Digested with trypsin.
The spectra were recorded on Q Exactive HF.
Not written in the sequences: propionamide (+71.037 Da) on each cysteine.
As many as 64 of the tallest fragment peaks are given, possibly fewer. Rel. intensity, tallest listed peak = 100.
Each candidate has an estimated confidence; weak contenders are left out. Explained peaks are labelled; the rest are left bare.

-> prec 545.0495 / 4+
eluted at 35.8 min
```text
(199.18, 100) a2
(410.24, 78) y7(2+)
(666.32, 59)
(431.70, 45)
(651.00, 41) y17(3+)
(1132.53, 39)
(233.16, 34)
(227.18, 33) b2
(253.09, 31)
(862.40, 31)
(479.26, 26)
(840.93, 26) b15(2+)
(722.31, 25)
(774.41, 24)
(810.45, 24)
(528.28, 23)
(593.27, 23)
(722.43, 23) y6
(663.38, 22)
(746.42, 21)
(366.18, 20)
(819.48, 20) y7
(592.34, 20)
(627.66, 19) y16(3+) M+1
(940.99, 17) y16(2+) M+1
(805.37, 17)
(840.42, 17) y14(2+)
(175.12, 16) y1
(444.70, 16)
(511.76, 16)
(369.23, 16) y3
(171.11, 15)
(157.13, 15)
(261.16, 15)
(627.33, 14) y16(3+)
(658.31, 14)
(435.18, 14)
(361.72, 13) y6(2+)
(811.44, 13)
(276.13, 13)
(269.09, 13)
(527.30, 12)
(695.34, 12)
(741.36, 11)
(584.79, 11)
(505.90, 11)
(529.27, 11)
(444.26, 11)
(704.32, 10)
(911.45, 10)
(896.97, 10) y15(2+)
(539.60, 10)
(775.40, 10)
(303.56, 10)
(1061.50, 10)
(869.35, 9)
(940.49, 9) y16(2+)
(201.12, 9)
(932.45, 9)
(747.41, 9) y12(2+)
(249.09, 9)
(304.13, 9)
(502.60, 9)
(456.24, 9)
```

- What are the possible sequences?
  IIASLADRPYEEPPQKPPR
Probability: 99%
Probably co-isolated: DHLLLATM(ox)EAM(ox)NGGK (3+, m/z 544.93): b2 = 253.09, y3 = 261.16, b3 = 366.18, b4 = 479.26, b5 = 592.34, y6 = 593.27, b6 = 663.38, y7 = 722.31, y8 = 869.35